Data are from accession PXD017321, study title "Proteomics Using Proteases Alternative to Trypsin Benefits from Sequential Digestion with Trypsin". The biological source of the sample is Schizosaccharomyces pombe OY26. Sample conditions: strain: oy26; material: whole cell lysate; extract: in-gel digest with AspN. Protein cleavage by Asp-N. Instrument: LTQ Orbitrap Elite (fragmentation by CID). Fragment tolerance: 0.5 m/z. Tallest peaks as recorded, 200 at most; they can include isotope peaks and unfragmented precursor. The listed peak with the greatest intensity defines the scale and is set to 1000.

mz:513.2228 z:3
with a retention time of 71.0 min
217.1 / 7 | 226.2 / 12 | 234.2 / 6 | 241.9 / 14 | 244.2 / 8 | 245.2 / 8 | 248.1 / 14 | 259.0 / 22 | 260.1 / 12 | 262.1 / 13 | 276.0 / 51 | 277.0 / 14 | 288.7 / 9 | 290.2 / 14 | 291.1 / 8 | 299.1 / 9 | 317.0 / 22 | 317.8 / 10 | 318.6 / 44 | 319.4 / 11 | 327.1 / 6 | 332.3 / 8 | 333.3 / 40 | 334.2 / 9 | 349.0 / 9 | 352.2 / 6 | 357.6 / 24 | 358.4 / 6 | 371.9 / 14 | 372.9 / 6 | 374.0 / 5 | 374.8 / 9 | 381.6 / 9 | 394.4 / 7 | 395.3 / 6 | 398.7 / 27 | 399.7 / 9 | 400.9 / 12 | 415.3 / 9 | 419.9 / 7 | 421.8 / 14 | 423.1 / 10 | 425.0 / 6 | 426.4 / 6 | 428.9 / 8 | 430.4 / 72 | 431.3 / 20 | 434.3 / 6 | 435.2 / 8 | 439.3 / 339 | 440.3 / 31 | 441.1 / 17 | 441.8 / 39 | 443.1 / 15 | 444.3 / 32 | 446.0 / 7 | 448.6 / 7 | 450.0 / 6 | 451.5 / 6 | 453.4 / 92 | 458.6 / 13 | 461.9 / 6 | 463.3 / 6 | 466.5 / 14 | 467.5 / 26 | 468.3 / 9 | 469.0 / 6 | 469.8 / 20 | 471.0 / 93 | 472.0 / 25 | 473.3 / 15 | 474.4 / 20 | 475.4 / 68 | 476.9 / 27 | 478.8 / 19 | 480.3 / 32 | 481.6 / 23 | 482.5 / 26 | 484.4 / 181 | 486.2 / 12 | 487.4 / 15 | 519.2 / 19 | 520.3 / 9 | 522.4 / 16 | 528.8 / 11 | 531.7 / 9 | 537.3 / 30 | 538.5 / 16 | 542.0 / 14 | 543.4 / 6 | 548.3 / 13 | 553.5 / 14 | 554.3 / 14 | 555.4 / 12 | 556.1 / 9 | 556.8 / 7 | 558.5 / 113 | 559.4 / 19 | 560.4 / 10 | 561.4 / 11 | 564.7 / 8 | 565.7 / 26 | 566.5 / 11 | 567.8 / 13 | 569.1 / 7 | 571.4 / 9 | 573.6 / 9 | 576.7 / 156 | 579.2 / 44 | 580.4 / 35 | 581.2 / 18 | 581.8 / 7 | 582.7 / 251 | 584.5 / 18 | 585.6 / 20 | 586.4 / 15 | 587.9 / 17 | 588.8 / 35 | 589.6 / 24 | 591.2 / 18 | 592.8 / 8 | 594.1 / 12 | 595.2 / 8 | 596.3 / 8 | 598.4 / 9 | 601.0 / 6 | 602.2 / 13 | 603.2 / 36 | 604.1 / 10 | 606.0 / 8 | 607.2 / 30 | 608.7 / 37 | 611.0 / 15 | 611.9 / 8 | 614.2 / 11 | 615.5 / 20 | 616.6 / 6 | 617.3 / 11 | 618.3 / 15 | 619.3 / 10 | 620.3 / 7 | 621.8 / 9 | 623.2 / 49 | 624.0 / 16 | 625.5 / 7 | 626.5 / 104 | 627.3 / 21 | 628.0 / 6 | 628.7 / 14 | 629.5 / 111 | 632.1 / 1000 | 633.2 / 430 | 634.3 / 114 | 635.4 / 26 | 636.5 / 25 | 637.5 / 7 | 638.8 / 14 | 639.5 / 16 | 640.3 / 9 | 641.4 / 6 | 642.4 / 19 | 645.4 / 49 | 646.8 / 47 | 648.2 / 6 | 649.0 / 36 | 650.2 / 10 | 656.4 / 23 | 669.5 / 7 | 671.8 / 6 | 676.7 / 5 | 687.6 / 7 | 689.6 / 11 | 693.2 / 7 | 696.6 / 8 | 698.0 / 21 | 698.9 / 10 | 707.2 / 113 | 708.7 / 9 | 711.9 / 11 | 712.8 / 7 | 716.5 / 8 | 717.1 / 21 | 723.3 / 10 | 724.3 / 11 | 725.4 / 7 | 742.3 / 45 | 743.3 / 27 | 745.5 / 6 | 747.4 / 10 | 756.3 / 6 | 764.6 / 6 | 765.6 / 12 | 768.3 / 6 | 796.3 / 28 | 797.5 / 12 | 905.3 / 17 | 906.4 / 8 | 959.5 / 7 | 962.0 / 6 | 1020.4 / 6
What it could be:
1) DC(cam)FRYYGGWADK (confident)
Formula: C70H92N18O20S; Monoisotopic mass: 1536.6456 Da; Error: +0.6 ppm; Cleavages seen: 6 of 11; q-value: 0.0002; Taxon: Schizosaccharomyces pombe; Precursor neutral mass: 1536.647 Da; Order taken from the database: D1-C2, G7-W9, A10-K12
What each peak is: 632.1 = y_10²⁺, 558.5 = y_9²⁺, 453.4 = b_6²⁺, 276.0 = b_2, 742.3 = b_5, 579.2 = b_4, 333.3 = y_3, 603.2 = b_9²⁺, 480.3 = y_8²⁺, 796.3 = y_7, 743.3 = b_5 iso1, 398.7 = y_7²⁺, 797.5 = y_7 iso1